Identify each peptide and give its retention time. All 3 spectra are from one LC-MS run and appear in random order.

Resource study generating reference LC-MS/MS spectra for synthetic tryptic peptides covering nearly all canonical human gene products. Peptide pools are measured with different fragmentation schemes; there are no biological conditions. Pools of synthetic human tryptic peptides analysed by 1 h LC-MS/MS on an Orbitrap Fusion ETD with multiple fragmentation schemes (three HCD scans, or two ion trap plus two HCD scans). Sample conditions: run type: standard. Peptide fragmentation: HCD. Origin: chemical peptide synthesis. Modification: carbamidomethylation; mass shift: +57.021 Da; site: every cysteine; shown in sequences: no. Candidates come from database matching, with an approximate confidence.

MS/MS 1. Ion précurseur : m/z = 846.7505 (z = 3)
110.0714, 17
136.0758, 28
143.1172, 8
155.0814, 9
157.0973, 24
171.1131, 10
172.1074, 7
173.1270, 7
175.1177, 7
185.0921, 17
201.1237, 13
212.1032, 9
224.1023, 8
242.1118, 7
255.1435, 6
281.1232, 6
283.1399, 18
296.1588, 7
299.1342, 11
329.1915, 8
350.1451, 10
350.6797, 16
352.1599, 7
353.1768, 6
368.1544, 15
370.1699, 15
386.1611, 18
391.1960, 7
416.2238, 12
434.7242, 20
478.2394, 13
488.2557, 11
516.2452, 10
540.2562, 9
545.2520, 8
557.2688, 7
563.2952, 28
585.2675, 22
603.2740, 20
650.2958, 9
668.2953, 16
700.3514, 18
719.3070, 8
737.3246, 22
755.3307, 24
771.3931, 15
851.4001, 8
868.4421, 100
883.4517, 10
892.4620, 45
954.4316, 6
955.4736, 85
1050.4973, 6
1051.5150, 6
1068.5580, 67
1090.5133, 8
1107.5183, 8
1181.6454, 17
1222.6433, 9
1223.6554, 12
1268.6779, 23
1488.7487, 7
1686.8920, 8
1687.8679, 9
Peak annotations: 175.1177: y1+ +R, 329.1915: y3+ +GP, 416.2238: y4+ +S, 563.2952: y5+ +F, 700.3514: y6+ +H, 350.6797: y6++, 771.3931: y7+ +A, 868.4421: y8+ +P, 434.7242: y8++, 955.4736: y9+ +S, 478.2394: y9++, 1068.5580: y10+ +L, 1181.6454: y11+ +I, 1268.6779: y12+ +S, 1488.7487: y14+ +GY, 1686.8920: y16+ +PT, 892.4620: y17++ +P, 185.0921: b2+ +SP, 242.1118: b3+ +G, 299.1342: b4+ +G, 386.1611: b5+ +S, 668.2953: b8+ +PGQ, 755.3307: b9+ +S, 1050.4973: b12+ +PPT, 1107.5183: b13+ +G, 255.1435: y2-NH3+, 851.4001: y8-NH3+, 1051.5150: y10-NH3+, 883.4517: y17-H2O++, 224.1023: b3-H2O+, 281.1232: b4-H2O+, 368.1544: b5-H2O+, 650.2958: b8-H2O+, 737.3246: b9-H2O+, 157.0973: a2+, 155.0814: int PG, 173.1270: int SI-CO, 201.1237: int SI, 212.1032: int PGG, 283.1399: int PGQ, 296.1588: int PPT, 370.1699: int SPGQ, 516.2452: int PPTGY, 540.2562: int PAHFS, 603.2740: int PPTGYS, 110.0714: imm H, 136.0758: imm Y
Suggested sequence: SPGGSPGQSPPTGYSILSPAHFSGPR (very high, 99%)
Elution time: 38.0 minutes

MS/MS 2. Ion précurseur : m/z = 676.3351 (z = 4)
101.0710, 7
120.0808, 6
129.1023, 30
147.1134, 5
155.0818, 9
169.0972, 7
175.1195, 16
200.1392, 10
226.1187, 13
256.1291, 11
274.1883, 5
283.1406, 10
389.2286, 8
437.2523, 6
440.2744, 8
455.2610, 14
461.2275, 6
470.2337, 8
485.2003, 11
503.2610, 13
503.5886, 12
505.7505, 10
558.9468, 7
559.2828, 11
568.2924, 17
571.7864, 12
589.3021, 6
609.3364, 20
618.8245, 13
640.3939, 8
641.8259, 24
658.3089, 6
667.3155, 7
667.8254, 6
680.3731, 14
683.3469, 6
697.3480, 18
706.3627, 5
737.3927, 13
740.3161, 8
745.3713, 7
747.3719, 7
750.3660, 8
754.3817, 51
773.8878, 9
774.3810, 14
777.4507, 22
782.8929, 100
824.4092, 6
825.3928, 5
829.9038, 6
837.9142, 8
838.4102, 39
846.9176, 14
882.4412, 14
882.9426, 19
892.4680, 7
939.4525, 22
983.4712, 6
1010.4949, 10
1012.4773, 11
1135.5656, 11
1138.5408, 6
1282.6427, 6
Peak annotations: 175.1195: y1+ +R, 440.2744: y3+ +HK, 640.3939: y5+ +SL, 777.4507: y6+ +H, 389.2286: y6++, 892.4680: y7+ +D, 1135.5656: y9+ +GW, 568.2924: y9++, 1282.6427: y10+ +F, 641.8259: y10++, 754.3817: y12++ +PQ, 503.2610: y12+++, 782.8929: y13++ +G, 846.9176: y14++ +Q, 882.4412: y15++ +A, 983.4712: y17++ +SD, 200.1392: b2+ +KA, 455.2610: b5+ +PAS, 609.3364: b7+ +PG, 680.3731: b8+ +A, 737.3927: b9+ +G, 939.4525: b11+ +SD, 470.2337: b11++, 1010.4949: b12+ +A, 505.7505: b12++, 1138.5408: b13+ +Q, 559.2828: y9-H2O++, 697.3480: y11-NH3++, 745.3713: y12-H2O++, 773.8878: y13-H2O++, 774.3810: y13-NH3++, 837.9142: y14-H2O++, 838.4102: y14-NH3++, 437.2523: b5-H2O+, 461.2275: b11-H2O++, 155.0818: int PG, 169.0972: int AP, 226.1187: int PQ, 256.1291: int PAS, 283.1406: int QGP, 485.2003: int PGAGSD, 101.0710: imm Q, 120.0808: imm F, 882.9426: y15++ M+1
Suggested sequence: KAPASPGAGSDAQGPQFGWDHSLHKR (very high, 99%)
Elution time: 24.2 minutes

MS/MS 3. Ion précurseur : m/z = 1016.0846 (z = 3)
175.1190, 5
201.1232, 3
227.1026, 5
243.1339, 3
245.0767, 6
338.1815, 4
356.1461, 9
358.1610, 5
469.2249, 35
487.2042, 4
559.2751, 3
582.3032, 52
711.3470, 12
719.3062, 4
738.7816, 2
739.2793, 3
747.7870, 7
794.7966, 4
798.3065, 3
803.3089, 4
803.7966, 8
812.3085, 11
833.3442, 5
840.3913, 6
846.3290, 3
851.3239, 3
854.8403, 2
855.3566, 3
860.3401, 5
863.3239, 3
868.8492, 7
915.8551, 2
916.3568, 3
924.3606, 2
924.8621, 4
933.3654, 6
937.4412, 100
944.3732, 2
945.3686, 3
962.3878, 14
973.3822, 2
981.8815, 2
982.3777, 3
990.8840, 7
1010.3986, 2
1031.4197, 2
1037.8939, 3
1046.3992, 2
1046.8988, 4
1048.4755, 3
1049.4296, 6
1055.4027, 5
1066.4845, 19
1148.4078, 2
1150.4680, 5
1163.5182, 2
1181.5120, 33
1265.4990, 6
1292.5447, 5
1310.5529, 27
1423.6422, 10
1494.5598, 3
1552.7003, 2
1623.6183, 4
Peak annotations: 175.1190: y1+ +R, 338.1815: y2+ +Y, 582.3032: y4+ +PF, 711.3470: y5+ +E, 840.3913: y6+ +E, 937.4412: y7+ +P, 469.2249: y7++, 1066.4845: y8+ +E, 1181.5120: y9+ +D, 1310.5529: y10+ +E, 1423.6422: y11+ +L, 201.1232: b2+ +VT, 559.2751: b5+ +DKD, 719.3062: b6+ +C, 833.3442: b7+ +N, 962.3878: b8+ +E, 1049.4296: b9+ +S, 1150.4680: b10+ +T, 1265.4990: b11+ +D, 1494.5598: b13+ +ND, 747.7870: b13++, 1623.6183: b14+ +E, 812.3085: b14++, 868.8492: b15++ +L, 933.3654: b16++ +E, 990.8840: b17++ +D, 1055.4027: b18++ +E, 1048.4755: y8-H2O+, 1292.5447: y10-H2O+, 944.3732: b8-H2O+, 945.3686: b8-NH3+, 1031.4197: b9-H2O+, 738.7816: b13-H2O++, 739.2793: b13-NH3++, 803.3089: b14-H2O++, 803.7966: b14-NH3++, 860.3401: b15-NH3++, 924.3606: b16-H2O++, 924.8621: b16-NH3++, 981.8815: b17-H2O++, 982.3777: b17-NH3++, 1046.3992: b18-H2O++, 1046.8988: b18-NH3++, 227.1026: int EP, 243.1339: int EL, 245.0767: int DE, 356.1461: int EPE, 358.1610: int DEL, 487.2042: int DELE
Suggested sequence: VTDKDCNESTDNDELEDEPEEPFYR (very high, 99%)
Elution time: 32.7 minutes